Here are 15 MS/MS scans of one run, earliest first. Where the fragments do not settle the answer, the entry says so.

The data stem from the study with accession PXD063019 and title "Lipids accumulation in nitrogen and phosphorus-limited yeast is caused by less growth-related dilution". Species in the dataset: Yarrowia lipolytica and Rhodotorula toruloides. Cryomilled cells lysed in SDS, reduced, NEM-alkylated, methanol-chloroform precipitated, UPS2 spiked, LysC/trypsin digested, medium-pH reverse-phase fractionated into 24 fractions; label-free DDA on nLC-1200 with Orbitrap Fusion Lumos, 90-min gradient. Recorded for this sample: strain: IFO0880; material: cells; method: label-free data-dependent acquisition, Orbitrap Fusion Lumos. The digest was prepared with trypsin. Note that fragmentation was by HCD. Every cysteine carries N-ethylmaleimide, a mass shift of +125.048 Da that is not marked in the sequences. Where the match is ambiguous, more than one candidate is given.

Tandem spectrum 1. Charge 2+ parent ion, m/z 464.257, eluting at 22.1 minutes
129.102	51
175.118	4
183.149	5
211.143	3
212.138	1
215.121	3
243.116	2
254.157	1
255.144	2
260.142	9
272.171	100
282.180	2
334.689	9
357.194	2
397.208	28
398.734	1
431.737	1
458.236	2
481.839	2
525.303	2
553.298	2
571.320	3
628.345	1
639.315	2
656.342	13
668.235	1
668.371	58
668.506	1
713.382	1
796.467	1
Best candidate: MKPIADPR - very strong
PTMs: none; Intensity explained: 78%; Precursor neutral mass: 926.499 Da; Order taken from the database: A5-D6
Fragment annotation: 175.118 [y1], 183.149 [internal PI-CO], 211.143 [internal PI], 243.116 [b2-NH3], 255.144 [y2-NH3], 260.142 [b2], 272.171 [y2], 282.180 [internal PIA], 334.689 [y6(2+)], 357.194 [b3], 397.208 [internal PIAD], 398.734 [y7(2+)], 458.236 [y4], 571.320 [y5], 628.345 [a6], 639.315 [b6-NH3], 656.342 [b6], 668.371 [y6], 796.467 [y7]

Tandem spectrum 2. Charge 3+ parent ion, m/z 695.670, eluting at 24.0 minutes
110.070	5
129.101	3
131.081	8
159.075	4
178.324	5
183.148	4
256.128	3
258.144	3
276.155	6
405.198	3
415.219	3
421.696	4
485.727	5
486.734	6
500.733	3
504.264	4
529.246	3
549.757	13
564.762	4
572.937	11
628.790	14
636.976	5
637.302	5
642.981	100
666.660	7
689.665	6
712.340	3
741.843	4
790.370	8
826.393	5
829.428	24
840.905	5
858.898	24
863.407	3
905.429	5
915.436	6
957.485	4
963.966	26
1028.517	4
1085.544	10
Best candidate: SAPLHNNEHGAQPEVVEEK - very strong
PTMs: none; Intensity explained: 82%; Precursor neutral mass: 2083.988 Da; Order taken from the database: N6-E8, P13-E14, E18-K19
Fragment annotation: 110.070 [immonium H], 129.101 [y1-H2O], 131.081 [a2], 159.075 [b2], 256.128 [b3], 258.144 [y2-H2O], 276.155 [y2], 405.198 [y3], 415.219 [y7(2+)], 500.733 [b9(2+)], 504.264 [y4], 529.246 [b10(2+)], 564.762 [b11(2+)], 628.790 [b12(2+)], 642.981 [y17(3+)], 666.660 [y18(3+)], 689.665 [prec-H2O(3+)], 741.843 [b14(2+)], 790.370 [y14(2+)], 829.428 [y7], 840.905 [b16(2+)], 858.898 [y15(2+)], 863.407 [b8], 905.429 [b17(2+)], 915.436 [y16(2+)], 957.485 [y8], 963.966 [y17(2+)], 1028.517 [y9], 1085.544 [y10]

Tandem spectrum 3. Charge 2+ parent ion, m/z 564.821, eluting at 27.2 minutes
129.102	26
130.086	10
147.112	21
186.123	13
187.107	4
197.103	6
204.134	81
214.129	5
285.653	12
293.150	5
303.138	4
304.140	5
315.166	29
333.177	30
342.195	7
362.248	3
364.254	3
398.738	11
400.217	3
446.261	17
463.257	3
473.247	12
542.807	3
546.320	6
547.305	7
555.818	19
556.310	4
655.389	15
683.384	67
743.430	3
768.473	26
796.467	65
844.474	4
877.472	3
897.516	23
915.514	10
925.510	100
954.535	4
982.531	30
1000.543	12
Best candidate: GRATSPLLEGK - very strong
PTMs: none; Intensity explained: 92%; Precursor neutral mass: 1127.627 Da; Order taken from the database: G1-R2
Fragment annotation: 129.102 [y1-H2O], 130.086 [y1-NH3], 147.112 [y1], 186.123 [y2-H2O], 187.107 [y2-NH3], 197.103 [b2-NH3], 204.134 [y2], 214.129 [b2], 285.653 [b6(2+)], 315.166 [y3-H2O], 333.177 [y3], 342.195 [b7(2+)], 398.738 [b8(2+)], 446.261 [y4], 463.257 [b9(2+)], 473.247 [b5], 555.818 [prec-H2O(2+)], 556.310 [prec-NH3(2+)], 655.389 [a7], 683.384 [b7], 743.430 [y7], 768.473 [a8], 796.467 [b8], 844.474 [y8], 897.516 [a9], 915.514 [y9], 925.510 [b9], 954.535 [a10], 982.531 [b10]

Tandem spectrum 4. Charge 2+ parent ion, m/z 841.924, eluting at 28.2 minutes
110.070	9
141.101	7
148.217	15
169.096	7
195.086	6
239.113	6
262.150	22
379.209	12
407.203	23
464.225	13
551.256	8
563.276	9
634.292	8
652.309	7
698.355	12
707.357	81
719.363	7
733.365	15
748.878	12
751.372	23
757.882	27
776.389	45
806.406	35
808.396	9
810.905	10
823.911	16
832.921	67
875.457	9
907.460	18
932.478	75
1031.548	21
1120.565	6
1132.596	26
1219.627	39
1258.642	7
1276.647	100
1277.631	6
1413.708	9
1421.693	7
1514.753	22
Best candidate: APTHGSTVGVGGVTAESR - very strong
PTMs: none; Intensity explained: 95%; Precursor neutral mass: 1681.833 Da; Order taken from the database: G12-V13, T14-E16, S17-R18
Fragment annotation: 110.070 [immonium H], 141.101 [a2], 169.096 [b2], 195.086 [internal HG], 239.113 [internal TH], 262.150 [y2], 379.209 [a4], 407.203 [b4], 464.225 [b5], 551.256 [b6], 563.276 [y5], 634.292 [b7-H2O], 652.309 [b7], 698.355 [y15-H2O(2+)], 707.357 [y15(2+)], 719.363 [y7], 733.365 [b8-H2O], 748.878 [y16-H2O(2+)], 751.372 [b8], 757.882 [y16(2+)], 776.389 [y8], 806.406 [y17(2+)], 808.396 [b9], 832.921 [prec-H2O(2+)], 875.457 [y9], 907.460 [b10], 932.478 [y10], 1031.548 [y11], 1120.565 [b13], 1132.596 [y12], 1219.627 [y13], 1258.642 [y14-H2O], 1276.647 [y14], 1413.708 [y15], 1421.693 [b16], 1514.753 [y16]

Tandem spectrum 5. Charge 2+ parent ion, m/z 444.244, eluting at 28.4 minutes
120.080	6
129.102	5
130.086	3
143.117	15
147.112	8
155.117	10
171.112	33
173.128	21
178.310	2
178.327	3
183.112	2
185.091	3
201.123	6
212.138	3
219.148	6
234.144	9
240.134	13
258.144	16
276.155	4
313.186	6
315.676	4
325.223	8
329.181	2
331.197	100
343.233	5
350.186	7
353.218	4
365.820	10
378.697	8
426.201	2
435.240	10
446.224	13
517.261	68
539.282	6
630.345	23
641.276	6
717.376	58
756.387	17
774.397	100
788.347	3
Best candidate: LGSIADPSK - very strong
PTMs: none; Intensity explained: 89%; Precursor neutral mass: 886.473 Da; Order taken from the database: none
Fragment annotation: 129.102 [y1-H2O], 130.086 [y1-NH3], 143.117 [a2], 147.112 [y1], 171.112 [b2], 173.128 [internal SI-CO], 183.112 [internal SI-H2O], 185.091 [internal PS], 201.123 [internal SI], 234.144 [y2], 240.134 [b3-H2O], 258.144 [b3], 313.186 [y3-H2O], 315.676 [y6(2+)], 329.181 [internal GSIA], 331.197 [y3], 350.186 [y7-H2O(2+)], 353.218 [b4-H2O], 378.697 [y8-H2O(2+)], 435.240 [prec-H2O(2+)], 446.224 [y4], 517.261 [y5], 539.282 [b6-H2O], 630.345 [y6], 717.376 [y7], 756.387 [y8-H2O], 774.397 [y8]

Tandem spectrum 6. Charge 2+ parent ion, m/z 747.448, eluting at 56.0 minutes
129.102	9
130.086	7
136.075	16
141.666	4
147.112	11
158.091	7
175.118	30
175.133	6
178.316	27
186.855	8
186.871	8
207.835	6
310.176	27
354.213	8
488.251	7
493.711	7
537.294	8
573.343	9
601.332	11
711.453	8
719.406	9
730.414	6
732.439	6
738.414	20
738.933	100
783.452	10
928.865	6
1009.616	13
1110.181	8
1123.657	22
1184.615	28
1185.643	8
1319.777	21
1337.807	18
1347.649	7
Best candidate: RLSQLLLANNPVR - strong
PTMs: none; Intensity explained: 47%; Precursor neutral mass: 1492.881 Da; Order taken from the database: L2-L6, L7-N9, P11-V12
Fragment annotation: 158.091 [y1-NH3], 175.118 [y1], 354.213 [y3-NH3], 711.453 [b6], 738.933 [prec-NH3(2+)], 783.452 [y7], 1009.616 [b9], 1123.657 [b10], 1319.777 [b12], 1337.807 [y12]

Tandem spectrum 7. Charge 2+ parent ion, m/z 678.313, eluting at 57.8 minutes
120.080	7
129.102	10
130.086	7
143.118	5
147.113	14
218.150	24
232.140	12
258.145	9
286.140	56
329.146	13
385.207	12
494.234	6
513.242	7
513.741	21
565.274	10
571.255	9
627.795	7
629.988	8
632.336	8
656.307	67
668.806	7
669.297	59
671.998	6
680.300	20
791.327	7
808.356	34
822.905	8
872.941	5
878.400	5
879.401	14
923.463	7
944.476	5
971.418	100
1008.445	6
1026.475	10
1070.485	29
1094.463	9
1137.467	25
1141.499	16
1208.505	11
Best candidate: DGLVYQDAFDGR - very strong
PTMs: none; Intensity explained: 43%; Precursor neutral mass: 1354.611 Da; Order taken from the database: D1-L3, F9-D10, G11-R12
Fragment annotation: 120.080 [immonium F], 232.140 [y2], 258.145 [a3], 286.140 [b3], 385.207 [b4], 494.234 [y4], 565.274 [y5], 680.300 [y6], 791.327 [y7-NH3], 808.356 [y7], 971.418 [y8], 1070.485 [y9]

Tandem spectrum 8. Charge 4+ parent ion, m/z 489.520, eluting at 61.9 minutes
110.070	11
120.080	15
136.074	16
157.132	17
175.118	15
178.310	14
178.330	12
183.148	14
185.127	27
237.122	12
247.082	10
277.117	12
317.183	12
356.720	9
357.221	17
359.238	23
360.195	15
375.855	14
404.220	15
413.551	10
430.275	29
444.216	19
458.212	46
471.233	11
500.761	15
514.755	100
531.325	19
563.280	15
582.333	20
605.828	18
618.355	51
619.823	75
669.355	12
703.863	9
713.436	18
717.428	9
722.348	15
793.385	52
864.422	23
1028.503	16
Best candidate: HFDHIQHLPLVSTALAR - very strong
PTMs: none; Intensity explained: 59%; Precursor neutral mass: 1954.051 Da; Order taken from the database: H1-H7, L15-A16
Fragment annotation: 110.070 [immonium H], 120.080 [immonium F], 157.132 [internal AL-CO], 175.118 [y1], 185.127 [internal AL], 359.238 [y3], 375.855 [b9(3+)], 413.551 [b10(3+)], 430.275 [y4], 458.212 [b7(2+)], 514.755 [b8(2+)], 531.325 [y5], 563.280 [b9(2+)], 618.355 [y6], 619.823 [b10(2+)], 669.355 [b11(2+)], 703.863 [b12-H2O(2+)], 717.428 [y7], 1028.503 [b8]

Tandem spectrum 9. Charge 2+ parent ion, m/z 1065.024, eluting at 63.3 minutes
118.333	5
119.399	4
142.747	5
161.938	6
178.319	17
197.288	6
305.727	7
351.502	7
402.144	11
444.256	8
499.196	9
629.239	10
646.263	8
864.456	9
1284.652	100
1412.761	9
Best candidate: [Acetyl]-MNNPFAKPPQTELSSAAQR - strong
PTMs: acetylation on the N-terminus; Intensity explained: 66%; Precursor neutral mass: 2128.033 Da; Order taken from the database: M1-N3, A6-K7, P8-R19
Fragment annotation: 402.144 [b3], 499.196 [b4], 629.239 [b5-NH3], 646.263 [b5], 864.456 [y16(2+)], 1284.652 [y12]

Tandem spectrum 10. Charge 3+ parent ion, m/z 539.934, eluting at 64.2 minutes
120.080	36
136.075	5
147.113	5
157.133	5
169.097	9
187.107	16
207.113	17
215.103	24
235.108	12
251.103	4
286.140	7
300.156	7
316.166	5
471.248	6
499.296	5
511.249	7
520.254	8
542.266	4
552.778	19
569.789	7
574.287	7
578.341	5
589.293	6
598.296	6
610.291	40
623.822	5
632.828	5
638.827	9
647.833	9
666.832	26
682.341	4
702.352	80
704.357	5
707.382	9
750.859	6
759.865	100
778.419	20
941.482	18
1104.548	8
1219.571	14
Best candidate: VDALDYYAEQFRK - very strong
PTMs: none; Intensity explained: 81%; Protein: BY PROTMAP: gi|472584223|gb|EMS21829.1| DUF221 domain containing membrane protein [Rhodosporidium toruloides NP11] gi|647394451|emb|CDR35681.1| RHTO0S01e04764g1_1 [Rhodosporidium toruloides] (FGENESH: predicted gene_10.148, A0A0K3CLY2); Precursor neutral mass: 1616.780 Da; Order taken from the database: Q10-R12
Fragment annotation: 120.080 [immonium F], 136.075 [immonium Y], 147.113 [y1], 187.107 [a2], 207.113 [internal YA-CO], 215.103 [b2], 235.108 [internal YA], 286.140 [b3], 300.156 [internal DAL], 471.248 [y7(2+)], 552.778 [y8(2+)], 578.341 [y4], 610.291 [y9(2+)], 666.832 [y10(2+)], 702.352 [y11(2+)], 707.382 [y5], 750.859 [y12-H2O(2+)], 759.865 [y12(2+)], 778.419 [y6], 941.482 [y7], 1104.548 [y8], 1219.571 [y9]

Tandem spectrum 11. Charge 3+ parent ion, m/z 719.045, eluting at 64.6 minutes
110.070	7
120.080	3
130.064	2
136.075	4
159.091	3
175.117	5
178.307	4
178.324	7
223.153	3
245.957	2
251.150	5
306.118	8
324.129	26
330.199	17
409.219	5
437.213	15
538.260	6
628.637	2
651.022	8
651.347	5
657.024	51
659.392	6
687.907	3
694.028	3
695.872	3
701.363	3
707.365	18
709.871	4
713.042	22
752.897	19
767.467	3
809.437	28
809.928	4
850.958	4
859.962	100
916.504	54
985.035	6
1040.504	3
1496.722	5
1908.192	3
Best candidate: GEHLTLNEVGLFADGTAVRR - strong
PTMs: none; Intensity explained: 84%; Precursor neutral mass: 2154.113 Da; Order taken from the database: G1-E2, E8-D14, G15-R19
Fragment annotation: 110.070 [immonium H], 120.080 [immonium F], 175.117 [y1], 223.153 [internal HL-CO], 251.150 [internal HL], 306.118 [b3-H2O], 324.129 [b3], 330.199 [y6(2+)], 409.219 [a4], 437.213 [b4], 538.260 [b5], 651.347 [b6], 657.024 [y18(3+)], 659.392 [y6], 695.872 [y13(2+)], 713.042 [prec-H2O(3+)], 752.897 [y14(2+)], 809.437 [y15(2+)], 850.958 [y16-H2O(2+)], 859.962 [y16(2+)], 916.504 [y17(2+)], 985.035 [y18(2+)], 1496.722 [b14]

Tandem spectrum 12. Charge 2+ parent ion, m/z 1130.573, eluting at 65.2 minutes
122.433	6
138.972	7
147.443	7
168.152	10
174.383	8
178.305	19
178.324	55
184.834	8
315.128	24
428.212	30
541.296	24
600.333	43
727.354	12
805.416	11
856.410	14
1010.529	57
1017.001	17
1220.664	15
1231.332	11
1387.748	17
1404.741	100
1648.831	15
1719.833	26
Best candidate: DAQLLADEPSPLPANQPINEK - strong
PTMs: none; Intensity explained: 67%; Precursor neutral mass: 2259.131 Da; Order taken from the database: D1-Q3, P9-S10, P11-L12, P13-Q16, P17-K21
Fragment annotation: 315.128 [b3], 428.212 [b4], 541.296 [b5], 600.333 [y5], 727.354 [b7], 856.410 [b8], 1010.529 [y9], 1220.664 [y11], 1404.741 [y13], 1648.831 [y15], 1719.833 [y16]

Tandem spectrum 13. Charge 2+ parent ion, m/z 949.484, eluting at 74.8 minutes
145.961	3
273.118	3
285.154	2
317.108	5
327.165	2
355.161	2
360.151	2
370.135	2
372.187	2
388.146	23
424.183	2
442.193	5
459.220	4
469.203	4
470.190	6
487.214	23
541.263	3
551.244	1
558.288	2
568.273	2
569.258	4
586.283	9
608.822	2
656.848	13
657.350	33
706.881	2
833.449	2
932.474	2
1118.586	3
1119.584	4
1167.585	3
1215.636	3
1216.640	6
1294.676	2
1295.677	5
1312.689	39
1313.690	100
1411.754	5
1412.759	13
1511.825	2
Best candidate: DSNAVVPPGLDQWGTTIK - strong
PTMs: none; Intensity explained: 46%; Precursor neutral mass: 1896.953 Da; Order taken from the database: D1-N3, G9-D11, Q12-K18
Fragment annotation: 273.118 [internal SNA], 285.154 [internal NAV], 317.108 [b3], 360.151 [a4], 370.135 [b4-H2O], 372.187 [internal SNAV], 388.146 [b4], 459.220 [a5], 469.203 [b5-H2O], 470.190 [b5-NH3], 487.214 [b5], 558.288 [a6], 568.273 [b6-H2O], 569.258 [b6-NH3], 586.283 [b6], 656.848 [y12(2+)], 833.449 [y7], 932.474 [b10-H2O], 1118.586 [y10], 1215.636 [y11], 1294.676 [y12-H2O], 1312.689 [y12], 1411.754 [y13]

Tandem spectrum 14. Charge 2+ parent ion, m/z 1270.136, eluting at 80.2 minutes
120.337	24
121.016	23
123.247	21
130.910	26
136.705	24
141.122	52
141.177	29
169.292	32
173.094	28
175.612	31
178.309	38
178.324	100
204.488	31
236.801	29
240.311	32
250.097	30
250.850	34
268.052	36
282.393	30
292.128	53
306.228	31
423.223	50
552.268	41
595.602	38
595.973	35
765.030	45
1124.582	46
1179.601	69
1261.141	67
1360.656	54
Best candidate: YQLELQTFRPPGVETVEEFEK - weak
Precursor neutral mass: 2538.257 Da
Fragment annotation: 292.128 [b2], 423.223 [y3], 552.268 [y4], 1124.582 [y19(2+)], 1179.601 [b9], 1261.141 [prec-H2O(2+)], 1360.656 [y12]

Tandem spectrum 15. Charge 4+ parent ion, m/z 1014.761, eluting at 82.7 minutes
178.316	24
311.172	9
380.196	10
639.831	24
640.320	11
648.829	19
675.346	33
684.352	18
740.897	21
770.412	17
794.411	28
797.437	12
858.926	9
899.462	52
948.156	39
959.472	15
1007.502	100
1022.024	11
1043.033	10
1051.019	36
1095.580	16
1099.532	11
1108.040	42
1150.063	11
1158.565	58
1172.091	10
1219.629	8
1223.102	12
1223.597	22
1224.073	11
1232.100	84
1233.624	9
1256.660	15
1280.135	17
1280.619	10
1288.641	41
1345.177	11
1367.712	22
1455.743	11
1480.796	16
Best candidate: RITEAAQEPVNSAILFTNSPEANVNAVLADRDLEEMK - strong
PTMs: none; Intensity explained: 79%; Precursor neutral mass: 4055.015 Da; Order taken from the database: R1-Q7, P9-V10, N11-S12, P20-A22, N23-K37
Fragment annotation: 311.172 [internal PVN], 639.831 [b12-H2O(2+)], 640.320 [b12-NH3(2+)], 648.829 [b12(2+)], 675.346 [b13-H2O(2+)], 684.352 [b13(2+)], 740.897 [b14(2+)], 770.412 [b7], 797.437 [b15(2+)], 858.926 [y15(2+)], 899.462 [b8], 1007.502 [y18(2+)], 1022.024 [b19(2+)], 1051.019 [y19(2+)], 1095.580 [b10], 1099.532 [y20-NH3(2+)], 1108.040 [y20(2+)], 1150.063 [y21-NH3(2+)], 1158.565 [y21(2+)], 1223.102 [y22-H2O(2+)], 1223.597 [y22-NH3(2+)], 1232.100 [y22(2+)], 1280.135 [y23-NH3(2+)], 1288.641 [y23(2+)], 1345.177 [y24(2+)], 1367.712 [b13], 1480.796 [b14]